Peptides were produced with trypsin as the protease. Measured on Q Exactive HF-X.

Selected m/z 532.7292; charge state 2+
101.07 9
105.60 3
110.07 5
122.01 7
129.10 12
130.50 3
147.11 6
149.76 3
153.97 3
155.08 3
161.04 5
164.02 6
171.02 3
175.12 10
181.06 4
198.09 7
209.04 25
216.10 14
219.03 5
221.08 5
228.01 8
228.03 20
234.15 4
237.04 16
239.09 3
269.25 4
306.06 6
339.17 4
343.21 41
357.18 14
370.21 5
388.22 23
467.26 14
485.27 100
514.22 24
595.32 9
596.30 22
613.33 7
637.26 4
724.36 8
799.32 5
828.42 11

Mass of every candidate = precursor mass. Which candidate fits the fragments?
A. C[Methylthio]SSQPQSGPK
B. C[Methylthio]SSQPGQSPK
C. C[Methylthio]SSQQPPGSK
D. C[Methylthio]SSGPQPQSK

Result: C, C[Methylthio]SSQQPPGSK. Totals of matched b and y ions: 5 for A, 4 for B, 7 for C and 4 for D.

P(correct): 99%
Identified fragments: y1 (147.11); y2 (234.15); y4 (388.22); y5 (485.27); y6 (613.33); y8 (828.42); b2 (237.04); y1-18 (129.10); y4-18 (370.21); y5-18 (467.26); y6-18 (595.32); y6-17 (596.30); y7-17 (724.36); b2-18 (219.03); b3-18 (306.06); a1 (122.01); a2 (209.04); PG internal (155.08); SQ-18 internal (198.09); SQ internal (216.10); PPGS internal (339.17); imm. Q (101.07)